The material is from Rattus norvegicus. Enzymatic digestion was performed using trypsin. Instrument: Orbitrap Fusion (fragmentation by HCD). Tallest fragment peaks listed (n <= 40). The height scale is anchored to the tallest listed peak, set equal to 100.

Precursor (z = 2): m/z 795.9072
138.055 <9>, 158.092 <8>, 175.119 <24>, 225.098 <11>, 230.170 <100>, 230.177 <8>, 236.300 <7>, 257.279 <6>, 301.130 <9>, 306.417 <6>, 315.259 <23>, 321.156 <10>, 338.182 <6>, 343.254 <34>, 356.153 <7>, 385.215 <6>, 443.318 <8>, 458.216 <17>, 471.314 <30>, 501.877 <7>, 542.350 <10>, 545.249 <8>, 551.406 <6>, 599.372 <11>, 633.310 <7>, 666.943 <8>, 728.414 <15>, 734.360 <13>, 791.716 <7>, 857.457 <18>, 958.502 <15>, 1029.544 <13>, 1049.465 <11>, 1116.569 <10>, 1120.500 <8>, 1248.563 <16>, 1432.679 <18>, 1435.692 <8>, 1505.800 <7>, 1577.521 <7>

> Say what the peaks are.
175.119 (y1); 338.182 (y2); 633.310 (y5); 734.360 (y6); 1049.465 (y9); 1120.500 (y10); 1248.563 (y11); 343.254 (b1); 471.314 (b2); 542.350 (b3); 599.372 (b4); 728.414 (b5); 857.457 (b6); 958.502 (b7); 1029.544 (b8); 1116.569 (b9); 158.092 (y1-NH3); 321.156 (y2-NH3); 458.216 (y3-NH3); 545.249 (y4-NH3); 315.259 (a1); 443.318 (a2); 225.098 (int SH); 301.130 (int HY); 230.170 (whole tag)

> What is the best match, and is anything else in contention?
1. (tmt)-LQAGEETASHYR, probability 99%